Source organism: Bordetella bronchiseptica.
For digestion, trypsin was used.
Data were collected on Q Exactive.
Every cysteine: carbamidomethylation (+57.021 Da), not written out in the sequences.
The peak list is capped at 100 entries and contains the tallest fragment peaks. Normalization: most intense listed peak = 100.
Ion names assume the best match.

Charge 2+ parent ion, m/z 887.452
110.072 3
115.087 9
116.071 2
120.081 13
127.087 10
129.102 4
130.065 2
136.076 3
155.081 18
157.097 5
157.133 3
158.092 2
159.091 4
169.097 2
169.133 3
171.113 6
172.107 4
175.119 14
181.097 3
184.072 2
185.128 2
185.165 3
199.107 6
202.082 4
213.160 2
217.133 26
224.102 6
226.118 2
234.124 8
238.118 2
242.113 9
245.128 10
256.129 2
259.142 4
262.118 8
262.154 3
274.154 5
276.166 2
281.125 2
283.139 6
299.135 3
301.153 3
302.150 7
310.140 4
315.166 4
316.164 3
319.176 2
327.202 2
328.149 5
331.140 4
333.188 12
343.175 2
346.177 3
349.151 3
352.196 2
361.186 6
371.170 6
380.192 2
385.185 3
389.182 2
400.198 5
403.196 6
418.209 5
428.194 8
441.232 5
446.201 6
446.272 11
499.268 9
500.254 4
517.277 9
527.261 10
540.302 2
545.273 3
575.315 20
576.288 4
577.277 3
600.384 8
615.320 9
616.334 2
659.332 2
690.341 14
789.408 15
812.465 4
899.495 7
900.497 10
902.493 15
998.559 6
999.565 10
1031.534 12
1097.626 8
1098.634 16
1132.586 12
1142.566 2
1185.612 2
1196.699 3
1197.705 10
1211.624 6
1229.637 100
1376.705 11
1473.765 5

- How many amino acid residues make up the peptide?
  It contains 17 residues.

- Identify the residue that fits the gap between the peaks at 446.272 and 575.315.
  Taking the difference yields 129.043, in agreement with glutamate (E), residue mass 129.043.

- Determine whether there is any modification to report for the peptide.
  No reportable modification.

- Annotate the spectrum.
  y1+ +R (175.12), y2+ +T (276.17), y3+ +G (333.19), y4+ +I (446.27), y5+ +E (575.32), y6+ +D (690.34), y7+ +V (789.41), y8+ +L (902.49), y9+ +E (1031.53), y10+ +T (1132.59), y11+ +P (1229.64), y11++ (615.32), y12+ +F (1376.71), y13+ +P (1473.77), b2+ +VG (157.10), b4+ +SG (301.15), b6+ +PF (545.27), y1-NH3+ (158.09), y2-NH3+ (259.14), y3-NH3+ (316.16), y11-H2O+ (1211.62), b3-H2O+ (226.12), b4-H2O+ (283.14), b5-H2O+ (380.19), b6-H2O+ (527.26), a2+ (129.10), a6+ (517.28), int GP-CO (127.09), int GP (155.08), int IG (171.11), int PT-H2O (181.10), int GSG-H2O (184.07), int LV-CO (185.17), int PT (199.11), int GSG (202.08), int LV (213.16), int PF-CO (217.13), int SGP-H2O (224.10), int SGP (242.11), int PF (245.13), int GSGP (299.14), int GPF (302.15), int PTE-H2O (310.14), int PTE (328.15), int FPT (346.18), int SGPF (389.18), int PTEL (441.23), int PTELV (540.30), immonium F (120.08)

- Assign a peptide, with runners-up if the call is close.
  VGSGPFPTELVDEIGTR, 99%

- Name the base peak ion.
  The peak at m/z 1229.637 is y11+: the last 11 residues (PTELVDEIGTR), charge 1+.